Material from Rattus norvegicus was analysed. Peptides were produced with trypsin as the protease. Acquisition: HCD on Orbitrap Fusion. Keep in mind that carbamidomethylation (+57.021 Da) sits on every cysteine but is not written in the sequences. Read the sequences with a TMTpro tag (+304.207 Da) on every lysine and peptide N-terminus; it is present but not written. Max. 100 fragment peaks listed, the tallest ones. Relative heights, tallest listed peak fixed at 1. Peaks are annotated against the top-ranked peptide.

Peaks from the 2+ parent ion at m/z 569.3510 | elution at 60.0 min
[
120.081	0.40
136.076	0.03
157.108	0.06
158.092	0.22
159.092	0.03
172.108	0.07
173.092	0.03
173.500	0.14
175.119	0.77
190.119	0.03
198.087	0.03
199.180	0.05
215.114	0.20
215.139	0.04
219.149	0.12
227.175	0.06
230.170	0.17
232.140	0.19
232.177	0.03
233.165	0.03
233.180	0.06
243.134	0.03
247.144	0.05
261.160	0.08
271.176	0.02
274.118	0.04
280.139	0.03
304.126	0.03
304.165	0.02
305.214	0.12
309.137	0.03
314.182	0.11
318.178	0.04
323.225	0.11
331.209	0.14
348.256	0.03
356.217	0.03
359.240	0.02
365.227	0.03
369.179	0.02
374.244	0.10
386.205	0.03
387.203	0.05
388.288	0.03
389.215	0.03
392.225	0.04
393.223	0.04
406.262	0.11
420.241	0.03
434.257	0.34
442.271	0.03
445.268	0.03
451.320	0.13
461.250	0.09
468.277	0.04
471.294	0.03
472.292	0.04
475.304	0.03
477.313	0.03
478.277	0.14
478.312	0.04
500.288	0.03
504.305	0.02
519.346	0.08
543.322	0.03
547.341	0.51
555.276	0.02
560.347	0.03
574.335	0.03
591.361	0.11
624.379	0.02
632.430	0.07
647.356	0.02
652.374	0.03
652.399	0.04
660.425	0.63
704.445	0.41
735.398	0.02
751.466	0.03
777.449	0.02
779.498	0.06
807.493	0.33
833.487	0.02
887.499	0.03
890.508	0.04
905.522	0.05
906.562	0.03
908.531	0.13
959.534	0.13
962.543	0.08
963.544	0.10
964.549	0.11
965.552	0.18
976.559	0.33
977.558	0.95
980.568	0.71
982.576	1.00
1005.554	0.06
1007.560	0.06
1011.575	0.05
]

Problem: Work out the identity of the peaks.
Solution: {"y1 +R": 175.119, "y2 +G": 232.140, "y3 +V": 331.209, "y4 +F": 478.277, "y5 +I": 591.361, "y6 +L": 704.445, "b1 +E": 434.257, "b2 +L": 547.341, "b3 +I": 660.425, "b4 +F": 807.493, "b5 +V": 906.562, "y1-H2O": 157.108, "y1-NH3": 158.092, "y2-NH3": 215.114, "y3-NH3": 314.182, "y4-NH3": 461.250, "y5-NH3": 574.335, "a1": 406.262, "a2": 519.346, "a3": 632.430, "a4": 779.498, "precursor-H2O++": 560.347, "internal LI-CO": 199.180, "internal FV-CO": 219.149, "internal LI": 227.175, "internal IF-CO": 233.165, "internal FV": 247.144, "internal IF": 261.160, "internal FVG": 304.165, "internal LIF": 374.244, "imm F": 120.081, "intact tag": 305.214}

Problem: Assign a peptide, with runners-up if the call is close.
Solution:
  ELIFVGR [near certain]